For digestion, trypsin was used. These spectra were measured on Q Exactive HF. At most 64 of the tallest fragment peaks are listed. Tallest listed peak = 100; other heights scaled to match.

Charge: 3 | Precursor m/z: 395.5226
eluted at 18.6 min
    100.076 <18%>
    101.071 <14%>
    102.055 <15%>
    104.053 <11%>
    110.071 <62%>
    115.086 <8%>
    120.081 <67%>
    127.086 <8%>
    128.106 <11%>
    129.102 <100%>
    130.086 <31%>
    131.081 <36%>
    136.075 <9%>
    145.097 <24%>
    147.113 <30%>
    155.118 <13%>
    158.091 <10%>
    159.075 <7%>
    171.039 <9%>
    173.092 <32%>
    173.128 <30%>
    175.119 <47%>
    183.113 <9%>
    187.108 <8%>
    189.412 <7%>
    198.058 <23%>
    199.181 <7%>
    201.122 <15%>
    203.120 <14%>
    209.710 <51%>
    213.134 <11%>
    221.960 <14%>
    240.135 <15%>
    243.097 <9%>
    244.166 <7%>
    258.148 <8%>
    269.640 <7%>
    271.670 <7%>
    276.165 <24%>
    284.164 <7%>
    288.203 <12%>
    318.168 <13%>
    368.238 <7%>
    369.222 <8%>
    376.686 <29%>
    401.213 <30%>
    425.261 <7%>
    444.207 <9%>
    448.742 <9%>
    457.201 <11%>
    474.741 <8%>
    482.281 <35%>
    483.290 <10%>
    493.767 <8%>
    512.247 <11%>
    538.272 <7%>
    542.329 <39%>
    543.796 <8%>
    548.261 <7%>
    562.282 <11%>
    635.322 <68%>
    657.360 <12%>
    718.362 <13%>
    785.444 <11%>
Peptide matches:
- ATVMM[Oxidation]PHPER | 55%
- ATVM[Oxidation]MPHPER | 40%
The doubt is over which residue is modified.
Precursor neutral mass: 1183.546 Da
Peak annotations for the first candidate:
mz,ion
102.055,immonium E
104.053,immonium M
110.071,immonium H
145.097,a2
158.091,y1-NH3
173.092,b2
175.119,y1
244.166,a3
269.640,y4(2+)
318.168,y5(2+)
401.213,y3
457.201,y7(2+)
538.272,y4
548.261,y9-H2O(2+)
635.322,y5
718.362,y6-CH4SO